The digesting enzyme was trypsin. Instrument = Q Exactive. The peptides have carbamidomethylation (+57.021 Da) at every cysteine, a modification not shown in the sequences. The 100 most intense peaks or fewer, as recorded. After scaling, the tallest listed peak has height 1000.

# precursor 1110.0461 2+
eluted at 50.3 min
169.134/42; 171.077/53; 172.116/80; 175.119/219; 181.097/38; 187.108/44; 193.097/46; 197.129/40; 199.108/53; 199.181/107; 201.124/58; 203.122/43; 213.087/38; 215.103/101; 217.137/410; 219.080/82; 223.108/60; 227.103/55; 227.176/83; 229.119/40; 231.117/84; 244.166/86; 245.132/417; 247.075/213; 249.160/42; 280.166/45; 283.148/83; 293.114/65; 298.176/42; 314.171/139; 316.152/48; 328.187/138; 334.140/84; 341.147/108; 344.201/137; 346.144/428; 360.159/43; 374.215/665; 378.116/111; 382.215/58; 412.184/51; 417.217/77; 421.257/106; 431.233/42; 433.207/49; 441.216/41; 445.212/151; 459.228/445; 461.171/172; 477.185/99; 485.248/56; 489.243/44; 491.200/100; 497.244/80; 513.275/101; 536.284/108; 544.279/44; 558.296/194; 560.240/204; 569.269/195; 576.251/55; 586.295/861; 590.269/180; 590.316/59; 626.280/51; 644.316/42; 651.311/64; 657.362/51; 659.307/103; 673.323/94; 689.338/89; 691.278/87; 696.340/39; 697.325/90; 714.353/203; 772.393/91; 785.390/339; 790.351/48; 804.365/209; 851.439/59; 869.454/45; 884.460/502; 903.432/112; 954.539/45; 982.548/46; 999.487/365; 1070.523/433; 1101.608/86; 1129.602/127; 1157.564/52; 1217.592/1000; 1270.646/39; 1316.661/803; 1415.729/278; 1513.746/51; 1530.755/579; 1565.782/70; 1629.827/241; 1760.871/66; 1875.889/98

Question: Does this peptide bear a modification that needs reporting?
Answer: No.

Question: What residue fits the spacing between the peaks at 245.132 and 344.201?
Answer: Spacing 99.069 -> valine (V), residue mass 99.068.

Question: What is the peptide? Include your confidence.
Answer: MLVDMVDVVFADVAQPDQAR
Estimated confidence: 99%

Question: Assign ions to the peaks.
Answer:
y1	175.119
int VD-28	187.108
int MV-28	203.122
int PD	213.087
int VD	215.103
a2	217.137
int DM-28	219.080
int MV	231.117
b2	245.132
int DM	247.075
int VDV	314.171
int LVD	328.187
int FAD	334.140
int QPD	341.147
b3	344.201
int VDM	346.144
y3	374.215
int AQPD	412.184
a4	431.233
int VFAD	433.207
b4-18	441.216
int VDMV	445.212
b4	459.228
int DMVD	461.171
y4	489.243
y5-17	569.269
y5	586.295
b5	590.269
b6	689.338
y6-18	696.340
y6-17	697.325
y6	714.353
y7	785.390
b7	804.365
y8	884.460
b8	903.432
y9	999.487
y10	1070.523
y11	1217.592
y12	1316.661
y13	1415.729
y14	1530.755
y15	1629.827
y16	1760.871
y17	1875.889

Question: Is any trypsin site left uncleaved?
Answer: Zero.

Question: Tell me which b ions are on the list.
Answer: b2, b3, b4, b5, b6, b7 and b8.

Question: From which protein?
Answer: rRNA 2'-O-methyltransferase fibrillarin (PF3D7_1407100, Q8IM23), residues 229 to 248.

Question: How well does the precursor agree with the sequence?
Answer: With a calculated m/z of 1110.0454, the error comes to +0.6 ppm.